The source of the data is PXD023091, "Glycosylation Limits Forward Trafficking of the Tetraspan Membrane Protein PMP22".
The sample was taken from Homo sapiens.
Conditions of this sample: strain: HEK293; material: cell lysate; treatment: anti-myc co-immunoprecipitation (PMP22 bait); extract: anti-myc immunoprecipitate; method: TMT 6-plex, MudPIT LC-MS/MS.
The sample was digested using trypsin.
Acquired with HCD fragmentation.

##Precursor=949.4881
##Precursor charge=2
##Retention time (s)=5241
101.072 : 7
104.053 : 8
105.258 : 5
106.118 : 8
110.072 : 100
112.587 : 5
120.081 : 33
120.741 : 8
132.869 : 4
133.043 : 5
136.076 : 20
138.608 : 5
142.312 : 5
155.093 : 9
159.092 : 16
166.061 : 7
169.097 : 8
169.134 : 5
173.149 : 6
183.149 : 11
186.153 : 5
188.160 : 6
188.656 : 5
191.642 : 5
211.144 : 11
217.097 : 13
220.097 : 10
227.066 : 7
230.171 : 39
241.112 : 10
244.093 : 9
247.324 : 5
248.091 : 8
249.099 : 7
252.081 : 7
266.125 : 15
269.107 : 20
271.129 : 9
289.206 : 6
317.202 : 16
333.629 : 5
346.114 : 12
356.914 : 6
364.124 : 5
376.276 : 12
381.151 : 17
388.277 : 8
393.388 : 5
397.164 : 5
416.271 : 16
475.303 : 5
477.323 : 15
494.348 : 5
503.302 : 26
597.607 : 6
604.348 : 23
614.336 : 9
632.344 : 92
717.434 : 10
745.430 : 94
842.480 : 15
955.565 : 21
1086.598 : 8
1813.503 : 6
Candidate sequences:
1) [+229.1629]-SVSELPIMHQDWLN (99%)
Mass error: +0.5 ppm | Intensity explained: 67% | Residues the ladder does not order: H9-N14
Annotated peaks:
- immonium Q, 101.07
- immonium M, 104.05
- immonium H, 110.07
- immonium W, 159.09
- internal LP-CO, 183.15
- internal LP, 211.14
- whole tag, 230.17
- internal MH-CO, 241.11
- internal QD, 244.09
- internal HQ, 266.13
- internal MH, 269.11
- a1, 289.21
- b1, 317.20
- internal HQD, 381.15
- a2, 388.28
- internal MHQ, 397.16
- b2, 416.27
- a3, 475.30
- b3, 503.30
- a4, 604.35
- b4-H2O, 614.34
- b4, 632.34
- a5, 717.43
- b5, 745.43
- b6, 842.48
- b7, 955.57
- b8, 1086.60